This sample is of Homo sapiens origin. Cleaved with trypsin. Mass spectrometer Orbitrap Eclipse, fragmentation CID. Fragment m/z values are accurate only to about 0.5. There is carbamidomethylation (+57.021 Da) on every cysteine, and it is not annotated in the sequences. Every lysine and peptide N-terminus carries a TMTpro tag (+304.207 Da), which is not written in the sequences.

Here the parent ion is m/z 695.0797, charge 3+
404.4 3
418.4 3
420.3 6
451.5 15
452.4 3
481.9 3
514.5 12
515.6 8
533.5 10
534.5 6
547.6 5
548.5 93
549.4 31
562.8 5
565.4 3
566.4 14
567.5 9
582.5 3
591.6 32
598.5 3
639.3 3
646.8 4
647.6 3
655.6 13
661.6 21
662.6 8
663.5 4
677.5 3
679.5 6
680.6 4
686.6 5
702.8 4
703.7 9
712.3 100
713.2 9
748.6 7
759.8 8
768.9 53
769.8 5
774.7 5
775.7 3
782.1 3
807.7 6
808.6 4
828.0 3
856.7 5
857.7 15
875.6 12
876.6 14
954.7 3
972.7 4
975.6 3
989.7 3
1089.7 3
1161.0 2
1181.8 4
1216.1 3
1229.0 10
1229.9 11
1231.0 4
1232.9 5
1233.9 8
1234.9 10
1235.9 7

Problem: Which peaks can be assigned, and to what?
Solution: [(451.5, "y1"), (548.5, "y2"), (661.6, "y3"), (774.7, "y4"), (566.4, "b2"), (679.5, "b3"), (807.7, "b4"), (954.7, "b5"), (1181.8, "b7"), (591.6, "b7 2+"), (655.6, "b8 2+"), (712.3, "b9 2+"), (768.9, "b10 2+"), (452.4, "y1 isotope"), (549.4, "y2 isotope"), (662.6, "y3 isotope"), (775.7, "y4 isotope")]

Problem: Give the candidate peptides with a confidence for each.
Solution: NM[+15.9949]LQFNLQILPK
Chance of being right: 99%

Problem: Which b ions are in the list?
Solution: b2, b3, b4, b5, b7, b8, b9 and b10.

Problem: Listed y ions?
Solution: y1, y2, y3 and y4.

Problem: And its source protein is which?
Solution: Eukaryotic translation initiation factor 3 subunit D (EIF3D, O15371), residues 113 to 124.